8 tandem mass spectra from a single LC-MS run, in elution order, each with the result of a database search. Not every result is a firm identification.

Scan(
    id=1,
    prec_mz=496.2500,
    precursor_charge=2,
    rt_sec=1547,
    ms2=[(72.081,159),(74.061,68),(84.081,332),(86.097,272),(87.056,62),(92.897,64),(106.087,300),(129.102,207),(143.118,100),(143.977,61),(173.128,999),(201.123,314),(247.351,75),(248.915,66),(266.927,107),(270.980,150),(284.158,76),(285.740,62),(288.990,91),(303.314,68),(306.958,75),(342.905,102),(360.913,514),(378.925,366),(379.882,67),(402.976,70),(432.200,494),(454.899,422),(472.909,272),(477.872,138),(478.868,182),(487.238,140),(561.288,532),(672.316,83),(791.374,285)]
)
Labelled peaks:
561.288,y5+
791.374,y7+
201.123,b2+
129.102,y1-H2O+
672.316,y6-H2O+
284.158,b3-H2O+
173.128,a2+
487.238,prec-H2O++
74.061,imm. T
84.081,imm. K-NH3
86.097,imm. L/I
Call: SLTEPTSEK
Confidence: probable

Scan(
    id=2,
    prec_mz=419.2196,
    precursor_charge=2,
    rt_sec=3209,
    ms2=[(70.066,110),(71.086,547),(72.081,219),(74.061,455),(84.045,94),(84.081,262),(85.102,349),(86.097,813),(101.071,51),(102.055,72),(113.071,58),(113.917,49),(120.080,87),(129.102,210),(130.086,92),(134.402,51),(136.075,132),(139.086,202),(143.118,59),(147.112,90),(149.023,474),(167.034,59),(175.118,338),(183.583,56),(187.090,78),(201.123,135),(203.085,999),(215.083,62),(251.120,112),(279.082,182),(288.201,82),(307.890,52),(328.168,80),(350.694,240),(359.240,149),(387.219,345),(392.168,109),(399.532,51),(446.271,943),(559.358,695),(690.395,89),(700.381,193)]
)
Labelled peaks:
175.118,y1+
288.201,y2+
359.240,y3+
446.271,y4+
559.358,y5+
690.395,y6+
279.082,b2+
392.168,b3+
215.083,b2-CH4SO+
328.168,b3-CH4SO+
387.219,prec-CH4SO++
86.097,imm. L/I
Call: M(ox)MLSALR
Confidence: probable

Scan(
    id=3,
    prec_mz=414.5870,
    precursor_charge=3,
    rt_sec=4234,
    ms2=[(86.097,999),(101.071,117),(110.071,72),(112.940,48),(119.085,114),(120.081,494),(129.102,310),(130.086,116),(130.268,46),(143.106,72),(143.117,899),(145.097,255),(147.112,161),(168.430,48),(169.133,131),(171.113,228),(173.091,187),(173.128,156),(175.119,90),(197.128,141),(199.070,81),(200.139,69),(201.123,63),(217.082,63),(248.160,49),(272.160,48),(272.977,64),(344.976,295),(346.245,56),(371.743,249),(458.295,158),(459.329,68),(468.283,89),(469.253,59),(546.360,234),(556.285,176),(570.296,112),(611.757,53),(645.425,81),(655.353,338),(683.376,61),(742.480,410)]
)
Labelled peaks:
147.112,y1+
346.245,y3+
459.329,y4+
546.360,y5+
645.425,y6+
742.480,y7+
371.743,y7++
171.113,b2+
129.102,y1-H2O+
130.086,y1-NH3+
143.117,a2+
272.160,a3+
169.133,internal PV-CO
173.128,internal SL-CO
197.128,internal PV
199.070,internal ES-H2O
200.139,internal AK
201.123,internal SL
217.082,internal ES
468.283,internal PVSLA
86.097,imm. L/I
Call: GLESLPVSLAKK
Confidence: secure

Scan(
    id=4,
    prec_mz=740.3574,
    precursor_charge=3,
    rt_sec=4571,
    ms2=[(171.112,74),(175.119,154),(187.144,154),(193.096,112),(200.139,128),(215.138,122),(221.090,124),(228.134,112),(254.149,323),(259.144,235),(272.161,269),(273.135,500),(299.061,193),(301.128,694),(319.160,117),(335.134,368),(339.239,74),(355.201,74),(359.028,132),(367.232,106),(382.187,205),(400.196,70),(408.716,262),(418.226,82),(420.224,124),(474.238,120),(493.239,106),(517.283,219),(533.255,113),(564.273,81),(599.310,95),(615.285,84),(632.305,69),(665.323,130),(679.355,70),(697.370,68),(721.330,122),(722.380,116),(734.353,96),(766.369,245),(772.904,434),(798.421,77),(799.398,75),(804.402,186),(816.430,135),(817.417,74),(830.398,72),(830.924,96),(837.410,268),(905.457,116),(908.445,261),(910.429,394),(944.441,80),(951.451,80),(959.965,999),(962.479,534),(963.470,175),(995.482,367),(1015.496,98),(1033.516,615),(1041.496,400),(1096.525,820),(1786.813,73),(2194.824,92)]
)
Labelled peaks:
175.119,y1+
517.283,y4+
259.144,y4++
632.305,y5+
816.430,y7+
408.716,y7++
722.380,y13++
772.904,y14++
910.429,y16++
959.965,y17++
1041.496,y18++
301.128,b2+
400.196,b3+
615.285,y5-NH3+
798.421,y7-H2O+
799.398,y7-NH3+
951.451,y17-NH3++
382.187,b3-H2O+
273.135,a2+
734.353,prec-H2O+++
200.139,internal LN-CO
228.134,internal LN
Call: HYVC(cam)DTSVVLNDALDEGRR
Confidence: secure

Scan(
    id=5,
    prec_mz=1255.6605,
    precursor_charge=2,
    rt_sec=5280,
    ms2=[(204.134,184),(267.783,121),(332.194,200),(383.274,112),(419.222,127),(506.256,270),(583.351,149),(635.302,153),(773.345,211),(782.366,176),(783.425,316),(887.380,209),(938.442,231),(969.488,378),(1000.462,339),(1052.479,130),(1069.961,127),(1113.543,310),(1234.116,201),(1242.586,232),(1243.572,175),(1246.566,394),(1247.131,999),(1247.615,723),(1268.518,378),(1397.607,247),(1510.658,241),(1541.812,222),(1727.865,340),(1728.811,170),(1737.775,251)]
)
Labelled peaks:
1541.812,y15+
1727.865,y17+
383.274,b3+
583.351,b5+
783.425,b7+
969.488,b9+
1247.131,prec-NH3++
Call: LLRAEAEGEGQQGMLLVGNVGVNR
Confidence: uncertain
Likely also present: EIETYHNLLEGGQEDFESSGAGK, charge 2, m/z 1255.57; its peaks: y2+ 204.134, y5+ 419.222, b7+ 887.380, b8+ 1000.462, b9+ 1113.543, b10+ 1242.586, y13+ 1268.518, y15+ 1510.658, y17+ 1737.775

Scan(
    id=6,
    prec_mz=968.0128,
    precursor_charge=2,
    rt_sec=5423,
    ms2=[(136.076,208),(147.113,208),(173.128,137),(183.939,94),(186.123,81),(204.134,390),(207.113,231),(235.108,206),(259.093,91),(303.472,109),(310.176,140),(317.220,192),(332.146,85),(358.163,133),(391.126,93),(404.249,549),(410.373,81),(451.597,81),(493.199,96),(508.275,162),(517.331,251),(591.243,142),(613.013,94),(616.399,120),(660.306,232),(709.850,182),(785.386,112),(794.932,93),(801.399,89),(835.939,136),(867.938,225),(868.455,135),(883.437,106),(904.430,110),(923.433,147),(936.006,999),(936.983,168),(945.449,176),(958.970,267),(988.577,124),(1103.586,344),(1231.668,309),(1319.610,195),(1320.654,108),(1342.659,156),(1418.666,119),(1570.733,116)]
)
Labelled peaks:
147.113,y1+
204.134,y2+
317.220,y3+
404.249,y4+
517.331,y5+
616.399,y6+
988.577,y10+
1103.586,y11+
1231.668,y12+
867.938,y16++
591.243,b5+
1319.610,b12+
660.306,b12++
1418.666,b13+
709.850,b13++
186.123,y2-H2O+
801.399,b15-NH3++
173.128,a2+
936.006,prec-CH4SO++
391.126,internal M(ox)NE
Call: TVM(ox)NELKDSGLDVISIGK
Confidence: secure

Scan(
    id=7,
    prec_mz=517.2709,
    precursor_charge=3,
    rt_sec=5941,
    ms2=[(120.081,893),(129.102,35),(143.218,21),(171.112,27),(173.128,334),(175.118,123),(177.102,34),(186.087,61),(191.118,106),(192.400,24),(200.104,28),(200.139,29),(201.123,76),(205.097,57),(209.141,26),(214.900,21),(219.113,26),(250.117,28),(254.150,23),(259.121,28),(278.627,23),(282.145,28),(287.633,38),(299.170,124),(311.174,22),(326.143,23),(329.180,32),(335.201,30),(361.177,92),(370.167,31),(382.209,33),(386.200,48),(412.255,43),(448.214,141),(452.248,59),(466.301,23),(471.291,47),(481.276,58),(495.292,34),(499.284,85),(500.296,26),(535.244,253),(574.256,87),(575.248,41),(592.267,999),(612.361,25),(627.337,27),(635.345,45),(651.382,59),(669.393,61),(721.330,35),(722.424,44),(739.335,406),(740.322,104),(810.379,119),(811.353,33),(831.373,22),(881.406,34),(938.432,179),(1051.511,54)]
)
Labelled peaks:
175.118,y1+
361.177,y3+
448.214,y4+
535.244,y5+
592.267,y6+
739.335,y7+
370.167,y7++
810.379,y8+
881.406,y9+
938.432,y10+
1051.511,y11+
201.123,b2+
329.180,b3+
386.200,b4+
499.284,b5+
612.361,b6+
669.393,b7+
259.121,y5-H2O++
574.256,y6-H2O+
575.248,y6-NH3+
287.633,y6-H2O++
721.330,y7-H2O+
311.174,b3-H2O+
481.276,b5-H2O+
651.382,b7-H2O+
722.424,b8-H2O+
173.128,a2+
471.291,a5+
171.112,internal GI
177.102,internal FG-CO
186.087,internal QG
191.118,internal AF-CO
205.097,internal FG
219.113,internal AF
299.170,internal QGI
412.255,internal QGII
120.081,imm. F
Call: TVQGIIGAAFGSSGER
Confidence: secure

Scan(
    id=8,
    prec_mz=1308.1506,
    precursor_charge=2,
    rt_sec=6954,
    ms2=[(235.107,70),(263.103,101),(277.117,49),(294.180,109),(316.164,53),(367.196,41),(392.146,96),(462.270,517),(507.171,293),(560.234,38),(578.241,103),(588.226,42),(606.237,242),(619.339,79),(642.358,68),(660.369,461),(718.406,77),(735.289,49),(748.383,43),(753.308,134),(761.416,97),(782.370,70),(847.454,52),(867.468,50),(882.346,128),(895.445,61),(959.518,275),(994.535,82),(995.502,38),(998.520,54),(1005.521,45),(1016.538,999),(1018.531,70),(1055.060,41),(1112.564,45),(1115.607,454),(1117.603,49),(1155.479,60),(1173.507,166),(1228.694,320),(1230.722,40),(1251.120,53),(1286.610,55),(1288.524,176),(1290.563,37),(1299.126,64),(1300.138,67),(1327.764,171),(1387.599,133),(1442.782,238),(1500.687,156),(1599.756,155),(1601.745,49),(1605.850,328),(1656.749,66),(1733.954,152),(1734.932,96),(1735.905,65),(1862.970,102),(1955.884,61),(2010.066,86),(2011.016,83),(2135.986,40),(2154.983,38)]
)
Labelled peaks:
294.180,y2+
462.270,y4+
660.369,y6+
761.416,y7+
959.518,y9+
1016.538,y10+
1115.607,y11+
1228.694,y12+
1327.764,y13+
1442.782,y14+
1605.850,y15+
1733.954,y16+
867.468,y16++
1862.970,y17+
2010.066,y18+
1005.521,y18++
1055.060,y19++
1112.564,y20++
263.103,b2+
392.146,b3+
507.171,b4+
606.237,b5+
753.308,b6+
882.346,b7+
1173.507,b9+
1288.524,b10+
1387.599,b11+
1500.687,b12+
1599.756,b13+
1656.749,b14+
642.358,y6-H2O+
998.520,y10-H2O+
588.226,b5-H2O+
735.289,b6-H2O+
1155.479,b9-H2O+
2135.986,b19-H2O+
235.107,a2+
578.241,a5+
1299.126,prec-H2O++
277.117,internal FE
316.164,internal PAF
367.196,internal PTPA
Call: DFEDVFEKYDVIVGPTTPTPAFK
Confidence: secure

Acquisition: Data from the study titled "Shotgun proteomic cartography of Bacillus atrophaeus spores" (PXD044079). The specimen is from Bacillus atrophaeus ATCC 9372. Spore proteins briefly migrated on SDS-PAGE, excised as a single band, trypsin digested, and analysed by LC-MS/MS on a Q Exactive HF. Sample details: strain: ATCC 9372; material: spores; extract: SDS-PAGE single band, trypsin digest. Proteolysis was carried out with trypsin. Acquired on Q Exactive HF.